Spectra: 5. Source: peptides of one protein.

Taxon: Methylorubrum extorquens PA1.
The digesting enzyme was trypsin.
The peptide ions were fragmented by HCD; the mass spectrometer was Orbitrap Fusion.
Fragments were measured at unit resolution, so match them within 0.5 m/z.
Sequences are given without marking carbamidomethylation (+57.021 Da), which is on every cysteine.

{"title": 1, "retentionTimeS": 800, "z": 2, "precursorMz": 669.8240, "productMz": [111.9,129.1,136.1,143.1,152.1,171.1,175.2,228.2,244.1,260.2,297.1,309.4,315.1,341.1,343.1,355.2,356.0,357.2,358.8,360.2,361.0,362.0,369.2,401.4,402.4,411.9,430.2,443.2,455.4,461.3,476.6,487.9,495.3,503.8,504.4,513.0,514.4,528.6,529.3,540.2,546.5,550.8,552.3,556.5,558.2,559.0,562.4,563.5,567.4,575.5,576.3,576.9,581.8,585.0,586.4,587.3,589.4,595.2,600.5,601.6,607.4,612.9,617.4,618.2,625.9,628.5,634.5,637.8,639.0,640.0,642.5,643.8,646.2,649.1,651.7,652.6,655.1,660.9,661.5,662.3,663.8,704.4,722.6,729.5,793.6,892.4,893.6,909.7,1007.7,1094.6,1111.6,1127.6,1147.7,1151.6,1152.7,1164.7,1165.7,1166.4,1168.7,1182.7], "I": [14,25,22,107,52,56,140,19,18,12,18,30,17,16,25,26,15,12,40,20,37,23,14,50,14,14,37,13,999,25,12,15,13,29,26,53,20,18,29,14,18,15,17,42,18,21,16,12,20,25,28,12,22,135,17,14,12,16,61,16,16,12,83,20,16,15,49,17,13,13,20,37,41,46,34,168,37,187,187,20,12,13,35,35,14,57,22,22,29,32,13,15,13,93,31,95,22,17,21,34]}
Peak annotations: 175.2 = y(1), 617.4 = y(5), 455.4 = y(7)++, 513.0 = y(8)++, 556.5 = y(9)++, 1168.7 = y(10), 585.0 = y(10)++, 634.5 = y(11)++, 171.1 = b(2), 430.2 = b(5), 1164.7 = b(11), 529.3 = y(4)-NH3, 729.5 = y(6)-NH3, 892.4 = y(7)-NH3, 1094.6 = y(9)-NH3, 1151.6 = y(10)-NH3, 143.1 = a(2), 660.9 = parent-H2O++, 136.1 = Imm-Y, 618.2 = y(5) M+1, 1152.7 = y(10)-NH3 M+1, 1165.7 = b(11) M+1
Best match: AVGSDYEAQSRR [0.99]

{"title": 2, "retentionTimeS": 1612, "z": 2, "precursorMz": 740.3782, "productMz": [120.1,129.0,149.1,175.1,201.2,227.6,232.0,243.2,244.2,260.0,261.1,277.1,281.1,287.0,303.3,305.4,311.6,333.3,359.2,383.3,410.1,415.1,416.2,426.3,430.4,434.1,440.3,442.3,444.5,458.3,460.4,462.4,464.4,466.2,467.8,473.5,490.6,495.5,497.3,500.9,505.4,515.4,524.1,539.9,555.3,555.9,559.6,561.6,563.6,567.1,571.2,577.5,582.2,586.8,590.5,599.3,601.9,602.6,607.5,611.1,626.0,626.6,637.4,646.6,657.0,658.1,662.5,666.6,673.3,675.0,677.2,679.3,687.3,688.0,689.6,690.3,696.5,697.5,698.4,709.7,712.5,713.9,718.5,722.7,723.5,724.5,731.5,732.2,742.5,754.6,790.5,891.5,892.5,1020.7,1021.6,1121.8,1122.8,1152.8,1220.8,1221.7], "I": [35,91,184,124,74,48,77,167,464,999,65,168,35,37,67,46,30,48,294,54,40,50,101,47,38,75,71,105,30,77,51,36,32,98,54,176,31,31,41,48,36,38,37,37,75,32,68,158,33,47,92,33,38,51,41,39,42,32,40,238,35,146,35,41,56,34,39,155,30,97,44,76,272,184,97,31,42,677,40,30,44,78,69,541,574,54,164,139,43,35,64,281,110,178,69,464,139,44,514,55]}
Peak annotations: 175.1 = y(1), 303.3 = y(2), 416.2 = y(3), 473.5 = y(4), 689.6 = y(6), 790.5 = y(7), 891.5 = y(8), 1020.7 = y(9), 1121.8 = y(10), 561.6 = y(10)++, 1220.8 = y(11), 611.1 = y(11)++, 675.0 = y(12)++, 260.0 = b(2), 359.2 = b(3), 460.4 = b(4), 243.2 = b(2)-NH3, 442.3 = b(4)-H2O, 571.2 = b(5)-H2O, 673.3 = b(6)-NH3, 731.5 = parent-H2O++, 892.5 = y(8) M+1, 1021.6 = y(9) M+1, 1122.8 = y(10) M+1, 1221.7 = y(11) M+1
Best match: MQVTETTSEGLKR [0.99]

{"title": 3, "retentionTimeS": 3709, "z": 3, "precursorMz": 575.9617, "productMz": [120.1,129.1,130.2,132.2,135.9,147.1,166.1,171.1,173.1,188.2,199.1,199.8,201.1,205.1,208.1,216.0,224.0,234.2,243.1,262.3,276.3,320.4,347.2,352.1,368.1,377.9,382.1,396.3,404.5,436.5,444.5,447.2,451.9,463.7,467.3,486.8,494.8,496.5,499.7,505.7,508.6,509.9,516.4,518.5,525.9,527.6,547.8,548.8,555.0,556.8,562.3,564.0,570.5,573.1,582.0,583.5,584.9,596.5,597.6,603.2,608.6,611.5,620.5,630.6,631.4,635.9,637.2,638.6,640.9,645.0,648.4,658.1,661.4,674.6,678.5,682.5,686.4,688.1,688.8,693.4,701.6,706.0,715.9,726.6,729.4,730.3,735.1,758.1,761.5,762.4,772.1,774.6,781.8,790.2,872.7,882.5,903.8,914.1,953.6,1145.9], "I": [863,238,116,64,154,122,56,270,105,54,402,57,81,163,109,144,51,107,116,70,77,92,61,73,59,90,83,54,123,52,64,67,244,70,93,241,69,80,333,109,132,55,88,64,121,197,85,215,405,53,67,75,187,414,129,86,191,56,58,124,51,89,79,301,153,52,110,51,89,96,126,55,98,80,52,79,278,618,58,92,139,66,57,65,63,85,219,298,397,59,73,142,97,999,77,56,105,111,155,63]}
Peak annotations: 147.1 = y(1), 234.2 = y(2), 661.4 = y(6), 774.6 = y(7), 451.9 = y(8)++, 573.1 = y(10)++, 630.6 = y(11)++, 688.1 = y(12)++, 761.5 = y(13)++, 790.2 = y(14)++, 205.1 = b(2), 352.1 = b(3), 467.3 = b(4), 582.0 = b(5), 129.1 = y(1)-H2O, 516.4 = y(9)++ or y(5)-NH3, 120.1 = Imm-F
Best match: FGM[+15.9949]DDLEKLKEAVSK [0.99]

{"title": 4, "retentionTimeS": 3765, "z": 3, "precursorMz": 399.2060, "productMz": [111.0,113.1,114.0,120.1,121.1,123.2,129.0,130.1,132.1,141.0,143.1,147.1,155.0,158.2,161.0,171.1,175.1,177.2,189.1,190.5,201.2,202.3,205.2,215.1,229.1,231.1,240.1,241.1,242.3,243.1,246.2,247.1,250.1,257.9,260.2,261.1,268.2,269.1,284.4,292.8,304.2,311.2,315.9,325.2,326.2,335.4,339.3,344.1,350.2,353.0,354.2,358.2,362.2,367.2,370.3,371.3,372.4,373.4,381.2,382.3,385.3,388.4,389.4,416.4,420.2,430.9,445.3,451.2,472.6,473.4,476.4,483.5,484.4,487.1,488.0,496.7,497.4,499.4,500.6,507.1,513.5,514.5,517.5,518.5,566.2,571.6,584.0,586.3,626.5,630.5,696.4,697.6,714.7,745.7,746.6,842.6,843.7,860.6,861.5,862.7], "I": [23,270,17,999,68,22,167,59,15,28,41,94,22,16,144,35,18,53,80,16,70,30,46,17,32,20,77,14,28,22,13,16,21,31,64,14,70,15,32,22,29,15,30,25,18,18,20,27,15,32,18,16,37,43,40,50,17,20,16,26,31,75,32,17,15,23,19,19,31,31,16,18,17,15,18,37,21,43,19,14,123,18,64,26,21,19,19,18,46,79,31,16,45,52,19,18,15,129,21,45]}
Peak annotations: 147.1 = y(1), 260.2 = y(2), 388.4 = y(3), 517.5 = y(4), 630.5 = y(5), 315.9 = y(5)++, 745.7 = y(6), 373.4 = y(6)++, 860.6 = y(7), 430.9 = y(7)++, 205.2 = b(2), 566.2 = b(5), 129.0 = y(1)-H2O, 499.4 = y(4)-H2O, 177.2 = a(2), 120.1 = Imm-F, 500.6 = y(4)-H2O M+1, 518.5 = y(4) M+1, 746.6 = y(6) M+1, 861.5 = y(7) M+1
Best match: FGMDDLEKLK [0.99]

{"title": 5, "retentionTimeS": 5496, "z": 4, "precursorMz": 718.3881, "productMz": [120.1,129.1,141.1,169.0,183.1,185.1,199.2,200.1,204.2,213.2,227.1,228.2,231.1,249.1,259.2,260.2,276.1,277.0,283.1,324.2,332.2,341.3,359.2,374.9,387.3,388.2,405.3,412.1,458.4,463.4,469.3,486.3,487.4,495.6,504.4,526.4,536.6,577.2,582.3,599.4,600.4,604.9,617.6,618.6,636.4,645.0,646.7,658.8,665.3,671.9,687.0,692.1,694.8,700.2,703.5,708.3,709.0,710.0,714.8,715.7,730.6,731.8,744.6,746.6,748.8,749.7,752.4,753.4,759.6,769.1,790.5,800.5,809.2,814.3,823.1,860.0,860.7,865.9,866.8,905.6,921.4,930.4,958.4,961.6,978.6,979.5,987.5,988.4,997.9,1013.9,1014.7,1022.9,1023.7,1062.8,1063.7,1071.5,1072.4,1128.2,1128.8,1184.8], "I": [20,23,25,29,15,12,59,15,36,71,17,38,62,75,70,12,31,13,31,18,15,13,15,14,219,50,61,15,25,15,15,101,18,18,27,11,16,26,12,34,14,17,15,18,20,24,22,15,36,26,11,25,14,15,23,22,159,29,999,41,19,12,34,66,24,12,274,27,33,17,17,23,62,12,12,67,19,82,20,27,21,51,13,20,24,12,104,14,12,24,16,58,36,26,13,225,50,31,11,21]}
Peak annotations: 204.2 = y(2), 759.6 = y(7), 744.6 = y(13)++, 1071.5 = y(19)++, 714.8 = y(19)+++, 752.4 = y(20)+++, 504.4 = b(4), 129.1 = y(1)-H2O, 259.2 = b(2)-H2O, 387.3 = b(3)-H2O, 486.3 = b(4)-H2O, 599.4 = b(5)-H2O, 249.1 = a(2), 865.9 = y(15)++ or y(23)+++, 120.1 = Imm-F, 487.4 = b(4)-H2O M+1, 600.4 = b(5)-H2O M+1
Best match: EFQVLLPANELEDRLNTELSNIKGK [0.99]

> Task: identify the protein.
Trigger factor (tig, A9W5F4).

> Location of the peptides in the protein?
MQVTETTSEGLKR (1-13), EFQVLLPANELEDRLNTELSNIKGK (14-38), FGMDDLEKLK (268-277), FGMDDLEKLKEAVSK (268-282), AVGSDYEAQSRR (283-294).

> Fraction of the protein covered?
Of 478 residues, they cover 65 (14%).